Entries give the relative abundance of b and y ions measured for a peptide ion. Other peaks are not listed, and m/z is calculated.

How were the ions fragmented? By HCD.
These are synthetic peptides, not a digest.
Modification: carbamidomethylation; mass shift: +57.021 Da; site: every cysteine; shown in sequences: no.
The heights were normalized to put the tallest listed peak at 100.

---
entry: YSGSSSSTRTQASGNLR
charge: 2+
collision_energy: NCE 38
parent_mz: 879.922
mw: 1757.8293
mz_values: [175.119,251.103,288.203,308.124,395.156,459.267,501.776,546.299,552.299,595.815,617.337,639.331,682.847,726.363,745.395,754.874,798.390,846.443,913.401,1014.449,1142.507,1213.544,1300.576,1357.598,1471.641,1584.725]
intensity_values: [100,22,12,4,8,18,7,28,11,11,33,13,8,3,30,11,7,68,16,3,8,8,3,10,15,4]
ann: ["y1","b2","y2","b3","b4","y4","y9++","y5","y10++","y11++","y6","y12++","y13++","y14++","y7","y15++","y16++","y8","b9","b10","b11","b12","b13","b14","b15","b16"]

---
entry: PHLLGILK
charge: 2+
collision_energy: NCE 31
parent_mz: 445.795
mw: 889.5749
mz_values: [147.113,235.119,260.197,348.203,373.281,397.268,430.302,461.287,518.309,543.386,631.393,656.471]
intensity_values: [58,71,37,11,5,100,8,5,18,20,27,51]
ann: ["y1","b2","y2","b3","y3","y7++","y4","b4","b5","y5","b6","y6"]

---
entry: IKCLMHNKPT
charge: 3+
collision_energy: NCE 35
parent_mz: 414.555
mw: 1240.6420
mz_values: [120.066,217.118,242.186,298.661,345.213,364.181,402.217,420.723,459.256,500.739,564.786,596.315,727.356,840.440,897.443,1000.470]
intensity_values: [2,100,3,4,8,6,6,2,8,4,1,8,5,2,1,2]
ann: ["y1","y2","b2","y5++","y3","y6++","b3","y7++","y4","y8++","y9++","y5","y6","y7","b7","y8"]

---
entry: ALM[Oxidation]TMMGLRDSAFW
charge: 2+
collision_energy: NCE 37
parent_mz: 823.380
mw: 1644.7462
mz_values: [185.128,205.097,332.164,352.166,433.212,781.363,894.447,951.468,1082.509,1213.549,1223.558,1294.595,1314.597]
intensity_values: [45,72,27,35,12,20,10,86,100,47,3,11,60]
ann: ["b2","y1","b3","y2","b4","y6","y7","y8","y9","y10","b11","b12","y11"]

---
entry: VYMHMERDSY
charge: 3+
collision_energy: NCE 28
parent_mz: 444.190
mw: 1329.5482
mz_values: [182.081,263.139,266.123,335.146,384.140,400.666,469.195,531.238,531.728,534.716,540.241,575.244,616.247,669.284,800.324,937.383,1068.424]
intensity_values: [4,3,1,1,1,1,90,1,1,54,4,1,100,12,31,17,2]
ann: ["y1","b2","b4++","y5++","y3","y6++","y7++","b4","b8++","y8++","y4","b9++","y9++","y5","y6","y7","y8"]

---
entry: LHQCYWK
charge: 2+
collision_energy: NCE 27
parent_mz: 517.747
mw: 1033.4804
mz_values: [147.113,251.150,333.192,351.655,379.209,392.676,444.695,461.205,496.255,539.240,656.286,702.303,784.345,888.382,921.404]
intensity_values: [9,45,7,1,6,1,1,100,4,3,10,7,48,6,5]
ann: ["y1","b2","y2","b5++","b3","y5++","b6++","y6++","y3","b4","y4","b5","y5","b6","y6"]

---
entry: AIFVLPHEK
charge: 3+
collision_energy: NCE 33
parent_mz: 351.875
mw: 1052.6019
mz_values: [147.113,185.128,255.637,276.155,413.214,510.267,623.351,722.420]
intensity_values: [17,13,6,21,75,100,28,9]
ann: ["y1","b2","y4++","y2","y3","y4","y5","y6"]

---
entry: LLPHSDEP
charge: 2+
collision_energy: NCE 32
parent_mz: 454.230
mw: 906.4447
mz_values: [116.071,227.175,447.172,461.287,584.231,681.284,792.389,794.368]
intensity_values: [100,17,1,1,15,47,9,3]
ann: ["y1","b2","y4","b4","y5","y6","b7","y7"]

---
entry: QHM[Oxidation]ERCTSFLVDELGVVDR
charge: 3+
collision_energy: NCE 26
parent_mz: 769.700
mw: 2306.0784
mz_values: [175.119,290.146,389.214,488.283,545.304,597.245,653.787,658.388,703.321,825.356,902.458,1001.526,1021.488,1114.610]
intensity_values: [34,7,11,10,67,26,48,24,40,12,100,48,12,11]
ann: ["y1","y2","y3","y4","y5","b9++","b10++","y6","b11++","b13++","y8","y9","y17++","y10"]

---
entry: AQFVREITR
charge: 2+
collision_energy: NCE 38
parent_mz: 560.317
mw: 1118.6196
mz_values: [175.119,200.103,276.167,347.171,387.235,389.251,446.240,460.769,518.293,524.799,602.341,674.394,731.383,773.463,844.468,920.531,945.515]
intensity_values: [91,100,12,28,7,30,3,14,33,6,15,2,27,3,12,4,15]
ann: ["y1","b2","y2","b3","y6++","y3","b4","y7++","y4","y8++","b5","y5","b6","y6","b7","y7","b8"]

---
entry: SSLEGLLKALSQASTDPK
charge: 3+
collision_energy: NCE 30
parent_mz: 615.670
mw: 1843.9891
mz_values: [147.113,175.071,244.166,288.155,417.198,417.204,450.263,547.272,573.312,587.304,618.309,629.854,649.869,686.396,700.388,714.906,746.368,779.428,833.400,835.970,879.486,899.520,946.484,1012.604,1017.521,1145.616]
intensity_values: [6,13,100,9,12,12,4,15,11,7,18,13,3,5,5,62,8,59,22,25,2,12,7,8,13,5]
ann: ["y1","b2","y2","b3","b4","y8++","b9++","y5","y11++","b6","y6","y12++","b13++","y13++","b7","y14++","y7","y15++","y8","y16++","y17++","b9","y9","b10","y10","y11"]

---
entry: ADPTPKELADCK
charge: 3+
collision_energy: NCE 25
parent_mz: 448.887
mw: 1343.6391
mz_values: [147.113,187.071,247.107,284.124,303.649,307.143,368.171,385.172,422.170,426.727,432.218,480.745,493.208,531.268,579.795,606.292,637.308,735.334,739.362,852.446,863.429,960.482,1061.530]
intensity_values: [3,46,1,1,1,36,1,1,6,8,3,88,14,26,100,7,10,9,1,8,3,26,1]
ann: ["y1","b2","y4++","b3","y5++","y2","y6++","b4","y3","b8++","y7++","y8++","y4","y9++","y10++","y5","y11++","y6","b7","b8","y7","y8","y9"]